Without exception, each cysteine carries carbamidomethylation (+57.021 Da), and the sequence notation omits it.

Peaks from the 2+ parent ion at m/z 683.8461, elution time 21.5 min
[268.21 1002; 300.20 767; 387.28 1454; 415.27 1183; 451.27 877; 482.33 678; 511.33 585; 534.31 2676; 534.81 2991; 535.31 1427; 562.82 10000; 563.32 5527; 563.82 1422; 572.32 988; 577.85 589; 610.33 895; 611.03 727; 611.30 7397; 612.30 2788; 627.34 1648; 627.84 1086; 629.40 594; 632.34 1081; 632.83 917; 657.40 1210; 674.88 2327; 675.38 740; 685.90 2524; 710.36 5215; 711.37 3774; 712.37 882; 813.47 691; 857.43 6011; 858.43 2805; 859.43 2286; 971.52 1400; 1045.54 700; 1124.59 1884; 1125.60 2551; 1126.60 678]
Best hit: LEGPLFVCEFR
How sure: high
Chemical formula: C63H95N15O17S | Calculated mass: 1365.6751 Da | Mass error: +1.9 ppm | Matched intensity: 56% | Bond coverage: 8 of 10 | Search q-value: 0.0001 | Protein match: Chromatin structure-remodeling complex subunit RSC2 (RSC2, Q06488) | Residues: 504-514 | Species: Saccharomyces cerevisiae | Observed mass: 1365.678 Da
Annotated peaks:
300.20	b3
451.27	y3
482.33	a5
534.31	y8++
562.82	y9++
611.30	y4
612.30	y4 13C
627.34	y10++
629.40	a6
657.40	b6
674.88	precursor-H2O++
710.36	y5
857.43	y6
858.43	y6 13C
1045.54	b9
1124.59	y9

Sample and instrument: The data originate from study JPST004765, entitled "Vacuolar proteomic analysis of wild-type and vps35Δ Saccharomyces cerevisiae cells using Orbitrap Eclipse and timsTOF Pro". The sample was obtained from Saccharomyces cerevisiae. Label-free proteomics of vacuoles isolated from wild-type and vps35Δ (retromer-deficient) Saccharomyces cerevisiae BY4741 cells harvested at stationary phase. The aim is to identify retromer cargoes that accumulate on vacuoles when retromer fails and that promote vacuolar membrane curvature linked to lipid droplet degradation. The sample: strain: BY4741; material: isolated vacuoles; genotype: vps35 deletion; time: stationary phase. Digest: trypsin. Fragment m/z values are accurate only to about 0.5.